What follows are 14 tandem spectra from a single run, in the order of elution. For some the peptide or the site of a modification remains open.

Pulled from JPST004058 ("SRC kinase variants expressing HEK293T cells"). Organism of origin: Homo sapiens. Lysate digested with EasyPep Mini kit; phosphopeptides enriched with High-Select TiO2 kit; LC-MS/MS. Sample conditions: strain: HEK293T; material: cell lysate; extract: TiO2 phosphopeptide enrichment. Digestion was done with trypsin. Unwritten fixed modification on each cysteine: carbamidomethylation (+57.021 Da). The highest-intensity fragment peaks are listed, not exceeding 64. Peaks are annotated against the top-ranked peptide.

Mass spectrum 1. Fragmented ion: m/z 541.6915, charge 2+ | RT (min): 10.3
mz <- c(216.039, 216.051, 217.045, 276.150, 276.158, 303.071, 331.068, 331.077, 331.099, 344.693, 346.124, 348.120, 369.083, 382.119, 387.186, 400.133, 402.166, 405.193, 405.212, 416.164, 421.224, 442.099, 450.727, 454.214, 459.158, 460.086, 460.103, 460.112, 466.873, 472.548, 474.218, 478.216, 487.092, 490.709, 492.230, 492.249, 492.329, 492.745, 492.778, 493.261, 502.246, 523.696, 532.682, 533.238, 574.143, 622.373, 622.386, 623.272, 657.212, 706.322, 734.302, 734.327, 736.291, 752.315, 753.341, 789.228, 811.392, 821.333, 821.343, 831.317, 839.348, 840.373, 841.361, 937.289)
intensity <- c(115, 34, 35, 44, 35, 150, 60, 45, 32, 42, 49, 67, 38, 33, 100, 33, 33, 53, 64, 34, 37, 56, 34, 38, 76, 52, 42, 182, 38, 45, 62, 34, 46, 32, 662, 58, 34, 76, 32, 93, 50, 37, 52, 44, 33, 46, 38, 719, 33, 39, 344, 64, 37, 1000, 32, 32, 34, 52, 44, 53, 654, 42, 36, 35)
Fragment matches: 276.158 (y2); 405.193 (y3); 492.230 (y4); 623.272 (y5); 752.315 (y6); 839.348 (y7); 331.068 (b2); 460.112 (b3); 387.186 (y3-H2O); 474.218 (y4-H2O); 734.302 (y6-H2O); 821.333 (y7-H2O); 442.099 (b3-H2O); 789.228 (b6-H2O); 216.039 (a1); 303.071 (a2); 532.682 (p-H2O++); 346.124 (int(SEE)); 348.120 (int(SEM)); 217.045 (a1 M+1)
Candidate sequences:
  Y[Phospho]SEMSEEK (confidence 99%)
Error: +0.9 ppm | Share of listed intensity explained: 70% | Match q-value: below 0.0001

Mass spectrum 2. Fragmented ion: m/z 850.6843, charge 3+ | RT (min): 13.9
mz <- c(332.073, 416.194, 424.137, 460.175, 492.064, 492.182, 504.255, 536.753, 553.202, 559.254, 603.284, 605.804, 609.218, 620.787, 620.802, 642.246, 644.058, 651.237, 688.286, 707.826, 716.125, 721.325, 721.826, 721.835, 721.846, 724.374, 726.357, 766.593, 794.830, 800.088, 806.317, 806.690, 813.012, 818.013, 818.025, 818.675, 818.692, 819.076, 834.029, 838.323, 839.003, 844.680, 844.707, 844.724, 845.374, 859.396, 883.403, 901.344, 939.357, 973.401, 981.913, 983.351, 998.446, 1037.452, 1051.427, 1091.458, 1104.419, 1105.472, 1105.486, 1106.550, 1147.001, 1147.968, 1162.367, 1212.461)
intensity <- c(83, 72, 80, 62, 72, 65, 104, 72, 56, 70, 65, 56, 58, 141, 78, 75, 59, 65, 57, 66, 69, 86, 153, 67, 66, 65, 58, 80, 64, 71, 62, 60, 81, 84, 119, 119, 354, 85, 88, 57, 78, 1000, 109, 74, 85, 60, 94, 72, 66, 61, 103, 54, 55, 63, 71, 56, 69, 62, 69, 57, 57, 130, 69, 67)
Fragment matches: 460.175 (b4); 688.286 (b6); 559.254 (y9-H3PO4++); 818.025 (p-H3PO4+++); 844.680 (p-H2O+++)
Candidate sequences:
  EQDSEVSEDTKSEEKET[Phospho]EENK (confidence 30%)
  EQDSEVS[Phospho]EDTKSEEKETEENK (confidence 10%)
  EQDSEVSEDTKS[Phospho]EEKETEENK (confidence 10%)
  anything else (confidence 50%)
Too few site-determining ions to place the modification firmly.

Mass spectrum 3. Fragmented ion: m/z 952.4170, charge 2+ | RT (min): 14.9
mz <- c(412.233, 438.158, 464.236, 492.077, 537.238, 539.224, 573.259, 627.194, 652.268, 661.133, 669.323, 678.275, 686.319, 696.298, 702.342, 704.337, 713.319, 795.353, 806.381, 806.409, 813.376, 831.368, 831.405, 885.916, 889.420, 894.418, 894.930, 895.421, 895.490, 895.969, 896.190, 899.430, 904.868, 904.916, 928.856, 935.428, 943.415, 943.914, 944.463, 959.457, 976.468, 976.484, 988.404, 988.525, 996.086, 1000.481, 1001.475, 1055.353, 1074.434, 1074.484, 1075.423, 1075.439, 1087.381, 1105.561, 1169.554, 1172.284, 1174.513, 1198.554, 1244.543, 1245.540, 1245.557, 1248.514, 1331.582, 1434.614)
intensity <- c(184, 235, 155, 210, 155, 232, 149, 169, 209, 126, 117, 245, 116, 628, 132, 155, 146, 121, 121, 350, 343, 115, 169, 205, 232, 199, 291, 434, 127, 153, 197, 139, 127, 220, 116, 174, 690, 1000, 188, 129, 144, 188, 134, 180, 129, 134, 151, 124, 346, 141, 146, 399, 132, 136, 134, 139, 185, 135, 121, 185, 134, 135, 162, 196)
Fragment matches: 464.236 (y4); 806.381 (y8); 1074.434 (y10); 1244.543 (y12); 1331.582 (y13); 831.368 (y16++); 573.259 (b5); 889.420 (y9-H2O); 976.468 (y10-H3PO4); 713.319 (b7-H2O); 813.376 (b8-NH3); 899.430 (b9-H3PO4); 1000.481 (b10-H3PO4); 1248.514 (b12-H2O); 943.415 (p-H2O++); 943.914 (p-NH3++); 1075.439 (y10 M+1); 1245.540 (y12 M+1); 1245.557 (y12 M+1)
Candidate sequences:
  QNQTTSAVS[Phospho]TPASSETSK (confidence 45%)
  QNQTTSAVST[Phospho]PASSETSK (confidence 35%)
  anything else (confidence 20%)
Too few site-determining ions to place the modification firmly.

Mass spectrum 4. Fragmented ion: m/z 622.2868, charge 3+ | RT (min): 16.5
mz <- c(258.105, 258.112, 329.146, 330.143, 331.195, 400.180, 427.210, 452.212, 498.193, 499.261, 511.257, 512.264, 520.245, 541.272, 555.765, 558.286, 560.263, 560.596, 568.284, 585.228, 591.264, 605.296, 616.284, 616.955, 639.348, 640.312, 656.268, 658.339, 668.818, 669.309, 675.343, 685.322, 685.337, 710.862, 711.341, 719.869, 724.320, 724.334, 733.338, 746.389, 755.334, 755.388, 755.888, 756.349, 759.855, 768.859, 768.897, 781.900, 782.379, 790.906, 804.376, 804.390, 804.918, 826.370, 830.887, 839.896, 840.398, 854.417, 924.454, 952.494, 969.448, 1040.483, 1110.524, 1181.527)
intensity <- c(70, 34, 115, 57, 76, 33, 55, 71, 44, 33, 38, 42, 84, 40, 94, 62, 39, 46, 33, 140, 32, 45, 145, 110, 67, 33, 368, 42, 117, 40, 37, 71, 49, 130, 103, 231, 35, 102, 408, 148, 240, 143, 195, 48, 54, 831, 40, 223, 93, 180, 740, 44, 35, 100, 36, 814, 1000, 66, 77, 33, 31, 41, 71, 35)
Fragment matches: 331.195 (y3); 498.193 (y4); 585.228 (y5); 656.268 (y6); 755.334 (y7); 826.370 (y8); 668.818 (y13++); 733.338 (y14++); 768.859 (y15++); 804.376 (y16++); 839.896 (y17++); 560.263 (y17+++); 258.112 (b3); 329.146 (b4); 400.180 (b5); 685.322 (b7); 782.379 (b8); 520.245 (b11++); 1110.524 (b12); 555.765 (b12++); 605.296 (b13++); 558.286 (y6-H3PO4); 724.334 (y14-H2O++); 719.869 (y15-H3PO4++); 759.855 (y15-H2O++); 755.388 (y16-H3PO4++); 790.906 (y17-H3PO4++); 830.887 (y17-H2O++); 616.284 (p-H2O+++); 560.596 (y17+++ M+1); 755.888 (y16-H3PO4++ M+1); 840.398 (y17++ M+1)
Candidate sequences:
  GEAAAERPGEAAVASS[Phospho]PSK (confidence 90%)
Error: +1.2 ppm | Share of listed intensity explained: 78% | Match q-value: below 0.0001

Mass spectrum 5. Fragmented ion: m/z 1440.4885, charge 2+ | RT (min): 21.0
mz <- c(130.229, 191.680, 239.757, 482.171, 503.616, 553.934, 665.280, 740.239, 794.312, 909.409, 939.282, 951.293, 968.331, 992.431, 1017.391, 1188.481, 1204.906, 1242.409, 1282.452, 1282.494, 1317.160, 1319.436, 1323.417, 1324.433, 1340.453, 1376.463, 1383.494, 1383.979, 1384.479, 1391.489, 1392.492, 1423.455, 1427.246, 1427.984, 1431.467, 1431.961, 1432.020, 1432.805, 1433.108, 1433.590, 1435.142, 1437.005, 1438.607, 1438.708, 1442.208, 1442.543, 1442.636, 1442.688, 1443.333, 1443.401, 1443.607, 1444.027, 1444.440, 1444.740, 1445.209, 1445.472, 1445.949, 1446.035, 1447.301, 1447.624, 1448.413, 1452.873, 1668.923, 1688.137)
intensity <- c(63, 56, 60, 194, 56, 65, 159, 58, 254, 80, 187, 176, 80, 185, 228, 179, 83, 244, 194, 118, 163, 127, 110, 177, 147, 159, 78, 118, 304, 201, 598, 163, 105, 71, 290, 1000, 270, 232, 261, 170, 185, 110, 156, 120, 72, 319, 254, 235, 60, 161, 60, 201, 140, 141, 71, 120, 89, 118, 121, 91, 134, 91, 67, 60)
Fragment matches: 665.280 (y5); 794.312 (y6); 1282.452 (y10); 1376.463 (y22++); 1340.453 (b11); 1323.417 (b11-NH3); 1391.489 (p-H3PO4++); 1431.467 (p-H2O++); 1431.961 (p-NH3++)
Candidate sequences:
  QDNDT[Phospho]GNEEQEEEEDDEEEMEEK (confidence 60%)
  anything else (confidence 40%)

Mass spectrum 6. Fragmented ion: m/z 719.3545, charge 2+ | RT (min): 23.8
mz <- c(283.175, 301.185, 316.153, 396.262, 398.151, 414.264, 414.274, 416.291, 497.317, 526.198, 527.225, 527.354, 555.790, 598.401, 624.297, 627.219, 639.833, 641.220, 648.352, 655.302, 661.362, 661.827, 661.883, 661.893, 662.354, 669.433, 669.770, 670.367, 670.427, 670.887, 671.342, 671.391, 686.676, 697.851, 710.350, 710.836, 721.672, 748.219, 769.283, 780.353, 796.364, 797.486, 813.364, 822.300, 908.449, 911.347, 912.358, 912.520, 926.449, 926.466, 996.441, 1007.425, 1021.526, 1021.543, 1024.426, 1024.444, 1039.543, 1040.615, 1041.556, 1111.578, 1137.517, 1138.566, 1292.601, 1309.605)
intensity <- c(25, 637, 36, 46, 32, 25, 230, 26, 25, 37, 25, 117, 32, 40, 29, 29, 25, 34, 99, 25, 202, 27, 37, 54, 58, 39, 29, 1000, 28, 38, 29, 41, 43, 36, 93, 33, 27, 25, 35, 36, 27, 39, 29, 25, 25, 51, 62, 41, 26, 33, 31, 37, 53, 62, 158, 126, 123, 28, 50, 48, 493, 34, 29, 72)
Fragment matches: 301.185 (y3); 414.274 (y4); 527.354 (y5); 598.401 (y6); 669.433 (y7); 797.486 (y8); 912.520 (y9); 1041.556 (y10); 1309.605 (y12); 655.302 (y12++); 526.198 (b4); 641.220 (b5); 769.283 (b6); 911.347 (b8); 1024.444 (b9); 1137.517 (b10); 283.175 (y3-H2O); 396.262 (y4-H2O); 555.790 (y11-H3PO4++); 1292.601 (y12-NH3); 822.300 (b7-H2O); 813.364 (b8-H3PO4); 926.466 (b9-H3PO4); 1007.425 (b9-NH3); 1039.543 (b10-H3PO4); 996.441 (a9); 670.367 (p-H3PO4++); 710.350 (p-H2O++); 710.836 (p-NH3++)
Candidate sequences:
  KTS[Phospho]EDQAAILPGK (confidence 70%)
  KT[Phospho]SEDQAAILPGK (confidence 25%)
Too few site-determining ions to place the modification firmly.

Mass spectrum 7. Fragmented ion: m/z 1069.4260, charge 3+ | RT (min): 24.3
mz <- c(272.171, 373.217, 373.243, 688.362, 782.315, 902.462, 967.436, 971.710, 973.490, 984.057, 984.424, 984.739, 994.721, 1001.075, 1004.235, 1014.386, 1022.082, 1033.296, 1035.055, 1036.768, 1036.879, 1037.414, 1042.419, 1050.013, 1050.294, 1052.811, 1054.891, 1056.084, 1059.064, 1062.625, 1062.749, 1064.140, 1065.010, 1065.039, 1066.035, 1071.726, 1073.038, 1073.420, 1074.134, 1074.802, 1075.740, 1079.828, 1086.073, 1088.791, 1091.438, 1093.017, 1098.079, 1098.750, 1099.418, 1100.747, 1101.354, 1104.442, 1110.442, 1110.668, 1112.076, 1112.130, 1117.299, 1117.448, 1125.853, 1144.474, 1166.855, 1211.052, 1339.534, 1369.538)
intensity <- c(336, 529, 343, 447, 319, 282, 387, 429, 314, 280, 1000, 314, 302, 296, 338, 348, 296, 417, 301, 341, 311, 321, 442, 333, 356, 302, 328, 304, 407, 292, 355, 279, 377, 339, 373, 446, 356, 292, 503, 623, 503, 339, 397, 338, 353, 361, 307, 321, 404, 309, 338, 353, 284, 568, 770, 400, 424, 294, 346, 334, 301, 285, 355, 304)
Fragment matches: -
Candidate sequences: none found

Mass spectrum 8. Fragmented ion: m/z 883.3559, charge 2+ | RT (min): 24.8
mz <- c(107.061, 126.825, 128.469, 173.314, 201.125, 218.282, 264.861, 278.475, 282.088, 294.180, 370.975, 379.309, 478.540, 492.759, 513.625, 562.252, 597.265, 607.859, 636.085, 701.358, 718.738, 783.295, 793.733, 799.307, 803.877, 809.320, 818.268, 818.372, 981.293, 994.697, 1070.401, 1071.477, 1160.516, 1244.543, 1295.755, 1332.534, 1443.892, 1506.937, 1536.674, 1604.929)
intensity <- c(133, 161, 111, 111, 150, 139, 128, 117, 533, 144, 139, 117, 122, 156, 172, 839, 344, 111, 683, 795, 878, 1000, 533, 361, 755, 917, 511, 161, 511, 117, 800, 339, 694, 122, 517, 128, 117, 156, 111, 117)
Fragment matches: 597.265 (y5); 783.295 (y13++); 201.125 (b2); 809.320 (b6)
Candidate sequences:
  SLY[Phospho]HDISGDTSGDYR (confidence 60%)
  anything else (confidence 40%)

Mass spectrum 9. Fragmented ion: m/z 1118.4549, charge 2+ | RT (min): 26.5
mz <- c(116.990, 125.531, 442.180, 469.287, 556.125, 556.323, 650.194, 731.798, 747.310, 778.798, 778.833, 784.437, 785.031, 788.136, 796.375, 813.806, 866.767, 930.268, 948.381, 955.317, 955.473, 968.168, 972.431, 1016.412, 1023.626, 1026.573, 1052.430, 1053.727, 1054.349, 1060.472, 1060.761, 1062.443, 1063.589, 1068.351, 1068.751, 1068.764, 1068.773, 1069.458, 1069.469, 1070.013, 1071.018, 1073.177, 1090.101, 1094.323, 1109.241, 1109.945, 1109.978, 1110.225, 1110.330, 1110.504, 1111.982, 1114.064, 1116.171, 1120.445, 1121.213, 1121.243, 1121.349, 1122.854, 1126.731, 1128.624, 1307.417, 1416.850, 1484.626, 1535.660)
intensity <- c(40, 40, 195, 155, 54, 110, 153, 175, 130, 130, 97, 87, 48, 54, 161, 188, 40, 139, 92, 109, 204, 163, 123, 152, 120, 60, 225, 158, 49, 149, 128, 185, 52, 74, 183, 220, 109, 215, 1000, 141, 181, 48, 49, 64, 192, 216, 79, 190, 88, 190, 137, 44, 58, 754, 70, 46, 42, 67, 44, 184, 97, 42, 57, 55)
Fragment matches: 469.287 (y4); 556.323 (y5); 784.437 (y7); 1026.573 (y9); 930.268 (b8); 1069.469 (p-H3PO4++); 1109.945 (p-NH3++)
Candidate sequences:
  S[Phospho]QSESSDEVT[Phospho]ELDLSHGKK (confidence 30%)
  S[Phospho]QSESS[Phospho]DEVTELDLSHGKK (confidence 20%)
  S[Phospho]QS[Phospho]ESSDEVTELDLSHGKK (confidence 15%)
  S[Phospho]QSES[Phospho]SDEVTELDLSHGKK (confidence 15%)
  anything else (confidence 20%)
Too few site-determining ions to place the modification firmly.

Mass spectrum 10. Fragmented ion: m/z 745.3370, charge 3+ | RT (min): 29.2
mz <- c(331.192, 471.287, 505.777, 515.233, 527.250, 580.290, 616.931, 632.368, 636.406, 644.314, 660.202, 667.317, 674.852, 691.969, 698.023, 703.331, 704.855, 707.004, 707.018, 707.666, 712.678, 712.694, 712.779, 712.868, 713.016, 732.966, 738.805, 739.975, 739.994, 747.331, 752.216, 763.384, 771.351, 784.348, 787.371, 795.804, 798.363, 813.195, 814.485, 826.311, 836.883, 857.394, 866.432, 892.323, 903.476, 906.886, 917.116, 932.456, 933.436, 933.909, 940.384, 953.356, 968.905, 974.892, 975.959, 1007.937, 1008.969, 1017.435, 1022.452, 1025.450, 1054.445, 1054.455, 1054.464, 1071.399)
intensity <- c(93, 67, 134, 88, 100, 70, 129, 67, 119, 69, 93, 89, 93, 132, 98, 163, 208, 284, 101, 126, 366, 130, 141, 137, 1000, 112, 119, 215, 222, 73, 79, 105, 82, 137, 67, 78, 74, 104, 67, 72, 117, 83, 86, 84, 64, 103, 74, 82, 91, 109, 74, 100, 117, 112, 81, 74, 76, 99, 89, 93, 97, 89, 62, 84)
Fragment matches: 667.317 (y5); 527.250 (y8++); 704.855 (y11++); 826.311 (b7); 784.348 (b13++); 975.959 (y16-H3PO4++); 857.394 (b15-H3PO4++); 712.678 (p-H3PO4+++)
Candidate sequences:
  KGES[Phospho]QTDIEITREEDFTR (confidence 65%)
  KGESQT[Phospho]DIEITREEDFTR (confidence 25%)
Too few site-determining ions to place the modification firmly.

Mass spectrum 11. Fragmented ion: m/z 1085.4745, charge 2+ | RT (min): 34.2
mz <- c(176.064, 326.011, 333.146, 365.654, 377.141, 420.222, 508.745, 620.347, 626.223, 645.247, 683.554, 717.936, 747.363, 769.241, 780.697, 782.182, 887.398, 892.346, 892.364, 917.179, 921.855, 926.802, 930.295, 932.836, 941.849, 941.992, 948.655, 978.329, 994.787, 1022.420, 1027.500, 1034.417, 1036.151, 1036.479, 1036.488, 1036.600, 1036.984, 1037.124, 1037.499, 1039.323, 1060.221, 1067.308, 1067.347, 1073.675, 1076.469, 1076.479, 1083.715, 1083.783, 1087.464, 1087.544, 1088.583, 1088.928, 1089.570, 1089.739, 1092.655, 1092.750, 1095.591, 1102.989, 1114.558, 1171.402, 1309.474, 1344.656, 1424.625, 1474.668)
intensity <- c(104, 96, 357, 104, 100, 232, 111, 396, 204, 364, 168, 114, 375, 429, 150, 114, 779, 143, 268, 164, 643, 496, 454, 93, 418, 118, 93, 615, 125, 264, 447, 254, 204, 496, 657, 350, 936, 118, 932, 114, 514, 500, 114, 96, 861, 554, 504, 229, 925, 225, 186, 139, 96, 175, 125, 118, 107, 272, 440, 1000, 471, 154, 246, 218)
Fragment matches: 420.222 (y3); 620.347 (y5); 1114.558 (y9); 1344.656 (y11); 887.398 (y15++); 1171.402 (b10); 1036.488 (p-H3PO4++); 1076.469 (p-H2O++); 1036.984 (p-H3PO4++ M+1)
Candidate sequences:
  KTS[Phospho]DANETEDHLESLICK (confidence 50%)
  KT[Phospho]SDANETEDHLESLICK (confidence 40%)
Too few site-determining ions to place the modification firmly.

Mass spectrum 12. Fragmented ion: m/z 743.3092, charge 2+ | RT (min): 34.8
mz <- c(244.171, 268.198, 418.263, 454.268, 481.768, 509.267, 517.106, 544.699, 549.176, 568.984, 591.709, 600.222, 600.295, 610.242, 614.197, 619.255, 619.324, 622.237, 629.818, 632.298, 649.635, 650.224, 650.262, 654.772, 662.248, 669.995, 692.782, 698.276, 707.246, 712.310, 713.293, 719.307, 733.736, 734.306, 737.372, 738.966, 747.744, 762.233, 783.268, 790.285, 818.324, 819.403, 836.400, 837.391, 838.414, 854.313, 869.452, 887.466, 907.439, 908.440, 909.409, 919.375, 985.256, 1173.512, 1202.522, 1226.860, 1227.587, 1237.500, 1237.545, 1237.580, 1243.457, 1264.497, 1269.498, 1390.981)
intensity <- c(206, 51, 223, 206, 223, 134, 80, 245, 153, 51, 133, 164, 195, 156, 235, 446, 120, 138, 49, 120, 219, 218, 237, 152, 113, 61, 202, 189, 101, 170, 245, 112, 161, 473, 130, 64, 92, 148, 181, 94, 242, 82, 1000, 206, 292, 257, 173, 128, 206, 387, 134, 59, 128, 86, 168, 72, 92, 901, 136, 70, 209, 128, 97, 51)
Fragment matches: 836.400 (y7); 907.439 (y8); 1237.500 (y10); 619.255 (y10++); 692.782 (y11++); 650.224 (b5); 707.246 (b6); 854.313 (b7); 610.242 (y10-H2O++); 734.306 (p-H2O++); 549.176 (int(FSY[Phospho]A))
Candidate sequences:
  TFSY[Phospho]AGFEMQPK (confidence 98%)
Error: -0.6 ppm | Share of listed intensity explained: 34%

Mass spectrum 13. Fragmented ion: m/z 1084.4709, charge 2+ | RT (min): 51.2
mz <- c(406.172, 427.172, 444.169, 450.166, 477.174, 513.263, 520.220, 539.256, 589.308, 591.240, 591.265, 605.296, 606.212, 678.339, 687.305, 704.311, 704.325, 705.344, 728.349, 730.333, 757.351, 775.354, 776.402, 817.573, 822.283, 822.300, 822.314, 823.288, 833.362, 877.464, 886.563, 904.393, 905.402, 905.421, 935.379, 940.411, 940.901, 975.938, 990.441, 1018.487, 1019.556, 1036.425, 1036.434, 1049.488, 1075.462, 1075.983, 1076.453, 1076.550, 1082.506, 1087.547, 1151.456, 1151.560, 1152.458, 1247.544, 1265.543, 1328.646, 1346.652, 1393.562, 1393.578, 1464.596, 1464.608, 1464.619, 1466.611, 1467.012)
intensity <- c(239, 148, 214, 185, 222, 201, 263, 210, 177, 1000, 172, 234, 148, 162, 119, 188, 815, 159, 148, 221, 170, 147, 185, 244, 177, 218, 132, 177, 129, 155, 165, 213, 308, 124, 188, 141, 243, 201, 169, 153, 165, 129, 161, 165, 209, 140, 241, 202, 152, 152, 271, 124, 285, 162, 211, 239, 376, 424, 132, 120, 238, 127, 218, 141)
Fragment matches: 477.174 (y3); 606.212 (y4); 822.300 (y6); 935.379 (y7); 1036.425 (y8); 1151.456 (y9); 1393.578 (y11); 1464.619 (y12); 591.240 (b6); 704.325 (b7); 775.354 (b8); 904.393 (b9); 1346.652 (b13); 757.351 (b8-H2O); 1328.646 (b13-H2O); 1075.462 (p-H2O++); 1152.458 (y9 M+1)
Candidate sequences:
  AAFDDAIAELDTLSEESY[Phospho]K (confidence 99%)
Error: +1.2 ppm | Share of listed intensity explained: 36%

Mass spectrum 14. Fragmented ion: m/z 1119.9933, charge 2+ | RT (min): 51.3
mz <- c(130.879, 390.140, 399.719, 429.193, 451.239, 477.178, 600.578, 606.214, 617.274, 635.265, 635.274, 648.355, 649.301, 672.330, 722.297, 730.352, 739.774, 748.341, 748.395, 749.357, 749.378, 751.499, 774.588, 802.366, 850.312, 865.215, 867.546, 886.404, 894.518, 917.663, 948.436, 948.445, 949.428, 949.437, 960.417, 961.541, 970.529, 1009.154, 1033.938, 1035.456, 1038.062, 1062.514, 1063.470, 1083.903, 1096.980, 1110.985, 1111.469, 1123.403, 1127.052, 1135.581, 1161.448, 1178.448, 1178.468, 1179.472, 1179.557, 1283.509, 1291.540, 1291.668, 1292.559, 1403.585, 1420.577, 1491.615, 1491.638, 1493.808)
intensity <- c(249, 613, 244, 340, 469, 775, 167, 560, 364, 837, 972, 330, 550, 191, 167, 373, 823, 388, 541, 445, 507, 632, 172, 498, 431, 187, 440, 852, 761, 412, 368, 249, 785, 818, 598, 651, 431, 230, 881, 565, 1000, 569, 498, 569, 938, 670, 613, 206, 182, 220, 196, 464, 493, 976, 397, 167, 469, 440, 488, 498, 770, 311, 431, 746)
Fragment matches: 390.140 (y2); 477.178 (y3); 606.214 (y4); 1178.468 (y9); 1291.540 (y10); 1420.577 (y11); 1491.615 (y12); 960.417 (y16++); 1033.938 (y17++); 635.265 (b6); 748.341 (b7); 948.436 (b9); 1161.448 (y9-NH3); 1403.585 (y11-NH3); 730.352 (b7-H2O); 1110.985 (p-H2O++); 1111.469 (p-NH3++); 429.193 (int(DEAI))
Candidate sequences:
  TAFDEAIAELDTLNEESY[Phospho]K (confidence 99%)
Error: +4.6 ppm | Share of listed intensity explained: 30% | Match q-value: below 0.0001